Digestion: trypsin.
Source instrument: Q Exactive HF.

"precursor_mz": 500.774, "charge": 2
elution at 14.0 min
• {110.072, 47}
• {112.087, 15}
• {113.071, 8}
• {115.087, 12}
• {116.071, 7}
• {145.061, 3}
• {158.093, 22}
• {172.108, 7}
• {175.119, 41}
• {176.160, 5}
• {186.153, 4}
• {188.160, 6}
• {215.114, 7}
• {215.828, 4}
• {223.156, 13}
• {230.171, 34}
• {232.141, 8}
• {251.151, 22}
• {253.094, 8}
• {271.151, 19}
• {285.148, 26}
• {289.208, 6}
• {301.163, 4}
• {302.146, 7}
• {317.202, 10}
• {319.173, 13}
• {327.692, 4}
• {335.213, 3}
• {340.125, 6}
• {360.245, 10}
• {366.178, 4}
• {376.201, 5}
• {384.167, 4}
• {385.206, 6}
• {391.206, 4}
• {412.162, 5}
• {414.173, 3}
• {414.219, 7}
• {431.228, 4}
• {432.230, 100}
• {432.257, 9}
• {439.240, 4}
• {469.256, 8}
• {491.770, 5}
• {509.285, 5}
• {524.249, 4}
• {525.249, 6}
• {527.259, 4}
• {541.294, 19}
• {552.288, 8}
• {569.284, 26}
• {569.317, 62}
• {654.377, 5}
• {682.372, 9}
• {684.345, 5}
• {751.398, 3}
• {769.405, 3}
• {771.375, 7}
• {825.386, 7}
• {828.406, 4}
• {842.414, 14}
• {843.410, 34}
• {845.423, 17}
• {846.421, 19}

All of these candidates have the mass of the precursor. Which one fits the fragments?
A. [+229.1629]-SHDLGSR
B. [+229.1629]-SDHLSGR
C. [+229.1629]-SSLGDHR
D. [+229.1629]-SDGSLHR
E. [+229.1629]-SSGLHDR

Answer: B
Match counts for b and y ions: 7 for A, 12 for B, 3 for C, 5 for D and 3 for E.

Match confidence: 99%
What each peak is:
mz,ion
110.072,imm(H)
112.087,imm(R-NH3)
145.061,internal SG
158.093,y1-NH3
175.119,y1
215.114,y2-NH3
223.156,internal HL-CO
230.171,whole tag
232.141,y2
251.151,internal HL
253.094,internal DH
289.208,a1
301.163,y3-H2O
302.146,y3-NH3
317.202,b1
319.173,y3
366.178,internal DHL
376.201,b5-H2O^2+
385.206,b5^2+
414.219,b2-H2O
432.230,b2
432.257,y4
491.770,parent-H2O^2+
541.294,a3
552.288,y5-NH3
569.284,b3
569.317,y5
654.377,a4
682.372,b4
684.345,y6
751.398,b5-H2O
769.405,b5